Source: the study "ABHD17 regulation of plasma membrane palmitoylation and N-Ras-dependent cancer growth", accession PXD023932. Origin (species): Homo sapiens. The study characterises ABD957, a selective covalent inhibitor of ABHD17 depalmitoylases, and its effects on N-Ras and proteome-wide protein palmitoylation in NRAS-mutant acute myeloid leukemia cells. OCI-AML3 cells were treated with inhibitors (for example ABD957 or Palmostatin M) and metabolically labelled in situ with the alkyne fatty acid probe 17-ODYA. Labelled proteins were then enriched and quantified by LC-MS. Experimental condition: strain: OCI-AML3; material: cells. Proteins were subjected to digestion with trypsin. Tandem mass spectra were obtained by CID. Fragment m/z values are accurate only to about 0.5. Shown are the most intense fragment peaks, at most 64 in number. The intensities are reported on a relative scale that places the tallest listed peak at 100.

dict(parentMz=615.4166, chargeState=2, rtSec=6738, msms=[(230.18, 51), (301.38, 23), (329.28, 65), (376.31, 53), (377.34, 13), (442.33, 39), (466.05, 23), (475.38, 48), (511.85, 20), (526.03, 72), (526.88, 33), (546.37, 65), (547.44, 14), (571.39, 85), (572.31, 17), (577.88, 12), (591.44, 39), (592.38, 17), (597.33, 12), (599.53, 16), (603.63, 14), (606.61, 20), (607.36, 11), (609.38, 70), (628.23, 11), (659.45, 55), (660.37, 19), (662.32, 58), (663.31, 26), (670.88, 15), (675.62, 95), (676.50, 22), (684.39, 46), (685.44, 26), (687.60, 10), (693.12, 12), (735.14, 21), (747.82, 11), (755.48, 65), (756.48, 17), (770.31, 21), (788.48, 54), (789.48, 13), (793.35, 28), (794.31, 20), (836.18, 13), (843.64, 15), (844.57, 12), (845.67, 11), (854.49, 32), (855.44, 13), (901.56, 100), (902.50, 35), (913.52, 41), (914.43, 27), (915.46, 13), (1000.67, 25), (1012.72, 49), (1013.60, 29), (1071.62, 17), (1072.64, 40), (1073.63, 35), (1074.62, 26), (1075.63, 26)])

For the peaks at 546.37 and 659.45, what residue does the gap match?
They sit 113.08 apart, and that matches leucine or isoleucine (L/I) (residue mass 113.08).

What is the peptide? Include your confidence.
[TMT6plex]-VIELAVK[TMT6plex] (confidence 0.95)

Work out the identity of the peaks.
y1+ (376.31), y2+ (475.38), y3+ (546.37), y4+ (659.45), y5+ (788.48), y6+ (901.56), b1+ (329.28), b2+ (442.33), b3+ (571.39), b4+ (684.39), b5+ (755.48), b6+ (854.49), a1+ (301.38), prec-H2O++ (606.61), y1+ iso1 (377.34), y3+ iso1 (547.44), b3+ iso1 (572.31), y4+ iso1 (660.37), b4+ iso1 (685.44), b5+ iso1 (756.48), y5+ iso1 (789.48), b6+ iso1 (855.44), y6+ iso1 (902.50)

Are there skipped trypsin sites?
Count: 0.